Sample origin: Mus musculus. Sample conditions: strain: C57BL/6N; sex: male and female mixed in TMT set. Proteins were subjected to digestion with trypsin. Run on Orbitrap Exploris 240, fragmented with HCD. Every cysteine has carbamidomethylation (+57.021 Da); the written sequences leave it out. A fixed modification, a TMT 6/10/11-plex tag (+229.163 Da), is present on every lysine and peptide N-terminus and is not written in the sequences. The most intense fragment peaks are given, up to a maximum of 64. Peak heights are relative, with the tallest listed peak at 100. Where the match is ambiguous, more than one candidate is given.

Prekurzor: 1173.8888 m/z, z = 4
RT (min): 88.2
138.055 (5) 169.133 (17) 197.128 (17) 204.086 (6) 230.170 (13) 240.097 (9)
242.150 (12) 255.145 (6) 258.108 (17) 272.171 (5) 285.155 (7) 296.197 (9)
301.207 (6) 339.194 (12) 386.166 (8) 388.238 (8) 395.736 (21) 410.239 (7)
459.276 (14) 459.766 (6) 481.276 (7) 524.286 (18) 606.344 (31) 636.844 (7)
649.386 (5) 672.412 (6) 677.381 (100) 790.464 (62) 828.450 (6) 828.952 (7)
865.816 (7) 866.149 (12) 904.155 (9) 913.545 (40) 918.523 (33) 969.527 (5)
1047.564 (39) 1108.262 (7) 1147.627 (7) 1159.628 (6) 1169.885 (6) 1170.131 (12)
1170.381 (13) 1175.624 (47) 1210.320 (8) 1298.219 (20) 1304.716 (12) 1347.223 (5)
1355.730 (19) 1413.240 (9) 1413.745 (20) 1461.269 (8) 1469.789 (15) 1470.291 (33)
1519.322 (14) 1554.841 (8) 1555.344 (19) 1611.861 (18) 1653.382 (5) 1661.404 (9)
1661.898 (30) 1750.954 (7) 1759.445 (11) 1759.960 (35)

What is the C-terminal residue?
Arginine, written R.

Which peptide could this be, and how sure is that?
ASAFALQEQPVVNAVIDDATKEVVYRDYIDISVAVATPR
Conf.: very high, 99%

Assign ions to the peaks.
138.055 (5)[unassigned] 169.133 (17)[int(PV-CO)] 197.128 (17)[int(PV)] 204.086 (6)[unassigned] 230.170 (13)[whole tag] 240.097 (9)[int(QE-H2O)]
242.150 (12)[int(LQ)] 255.145 (6)[y2-NH3] 258.108 (17)[int(QE)] 272.171 (5)[y2] 285.155 (7)[int(VNA)] 296.197 (9)[int(PVV)]
301.207 (6)[b1] 339.194 (12)[unassigned] 386.166 (8)[int(QEQ)] 388.238 (8)[b2] 395.736 (21)[unassigned] 410.239 (7)[int(PVVN)]
459.276 (14)[b3] 459.766 (6)[unassigned] 481.276 (7)[int(PVVNA)] 524.286 (18)[unassigned] 606.344 (31)[b4] 636.844 (7)[unassigned]
649.386 (5)[a5] 672.412 (6)[unassigned] 677.381 (100)[b5] 790.464 (62)[b6] 828.450 (6)[unassigned] 828.952 (7)[unassigned]
865.816 (7)[y21(3+)] 866.149 (12)[y21(3+) isotope] 904.155 (9)[y22(3+)] 913.545 (40)[y9] 918.523 (33)[b7] 969.527 (5)[unassigned]
1047.564 (39)[b8] 1108.262 (7)[unassigned] 1147.627 (7)[a9] 1159.628 (6)[unassigned] 1169.885 (6)[unassigned] 1170.131 (12)[unassigned]
1170.381 (13)[unassigned] 1175.624 (47)[b9] 1210.320 (8)[unassigned] 1298.219 (20)[y21(2+)] 1304.716 (12)[y12] 1347.223 (5)[y22-NH3(2+)]
1355.730 (19)[y22(2+)] 1413.240 (9)[y23(2+)] 1413.745 (20)[y23(2+) isotope] 1461.269 (8)[y24-NH3(2+)] 1469.789 (15)[y24(2+)] 1470.291 (33)[y24(2+) isotope]
1519.322 (14)[y25(2+)] 1554.841 (8)[y26(2+)] 1555.344 (19)[y26(2+) isotope] 1611.861 (18)[y27(2+)] 1653.382 (5)[unassigned] 1661.404 (9)[y28(2+)]
1661.898 (30)[y28(2+) isotope] 1750.954 (7)[y30-NH3(2+)] 1759.445 (11)[y30(2+)] 1759.960 (35)[y30(2+) isotope]

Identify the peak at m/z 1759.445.
For m/z 1759.445, the assignment is y30(2+): the last 30 residues (PVVNAVIDDATKEVVYRDYIDISVAVATPR), charge 2+.

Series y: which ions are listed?
y2, y9, y12, y21, y22, y23, y24, y25, y26, y27, y28 and y30.

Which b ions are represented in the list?
b1, b2, b3, b4, b5, b6, b7, b8 and b9.

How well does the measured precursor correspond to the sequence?
Calculated m/z: 1173.8877; error: +1.0 ppm.